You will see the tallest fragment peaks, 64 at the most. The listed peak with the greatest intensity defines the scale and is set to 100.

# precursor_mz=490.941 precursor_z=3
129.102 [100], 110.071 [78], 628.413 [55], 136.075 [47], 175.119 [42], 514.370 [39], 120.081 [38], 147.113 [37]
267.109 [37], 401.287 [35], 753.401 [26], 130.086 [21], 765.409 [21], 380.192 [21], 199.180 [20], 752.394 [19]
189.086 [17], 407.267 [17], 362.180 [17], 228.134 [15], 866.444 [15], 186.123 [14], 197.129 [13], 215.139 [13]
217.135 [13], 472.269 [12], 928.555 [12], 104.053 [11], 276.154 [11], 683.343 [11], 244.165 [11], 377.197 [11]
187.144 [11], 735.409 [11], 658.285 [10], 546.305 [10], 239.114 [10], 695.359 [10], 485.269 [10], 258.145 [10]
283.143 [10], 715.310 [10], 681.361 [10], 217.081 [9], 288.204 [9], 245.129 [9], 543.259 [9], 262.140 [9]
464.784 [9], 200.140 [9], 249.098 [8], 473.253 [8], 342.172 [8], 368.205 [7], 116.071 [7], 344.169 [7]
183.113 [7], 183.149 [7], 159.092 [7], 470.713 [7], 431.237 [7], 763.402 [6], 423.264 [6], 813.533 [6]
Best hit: HEIYN(+0.98)GKNILLR
Reliability: almost certain
Next best: none found
Modifications: deamidation on N5 | Elemental formula: C66H107N19O19 | Calculated monoisotopic mass: 1469.7991 Da | Matched intensity: 48% | Backbone bonds with an ion: 10 of 11 | Observed mass: 1469.801 Da
Annotated peaks:
| m/z | ion |
|---|---|
| 175.119 | y1 |
| 288.204 | y2 |
| 401.287 | y3 |
| 514.370 | y4 |
| 628.413 | y5 |
| 813.533 | y7 |
| 407.267 | y7 2+ |
| 928.555 | y8 |
| 464.784 | y8 2+ |
| 546.305 | y9 2+ |
| 267.109 | b2 |
| 380.192 | b3 |
| 543.259 | b4 |
| 658.285 | b5 |
| 715.310 | b6 |
| 249.098 | b2-H2O |
| 362.180 | b3-H2O |
| 470.713 | b8-NH3 2+ |
| 239.114 | a2 |
| 485.269 | p-NH3 3+ |
| 186.123 | internal-GK |
| 200.140 | internal-NI-CO |
| 228.134 | internal-NI |
| 110.071 | imm. H |
| 136.075 | imm. Y |

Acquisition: Sample species: Maribacter sp. MAR_2009_72. Sample details: strain: MAR_2009_72 (DSM 29384); material: cells; medium: HaHa_100V with 0.3 g/L casamino acids; treatment: galactose; dose: 2 g/L; time: harvest at OD600 0.25. Protein cleavage by trypsin. Spectra from Q Exactive HF, fragmentation method HCD.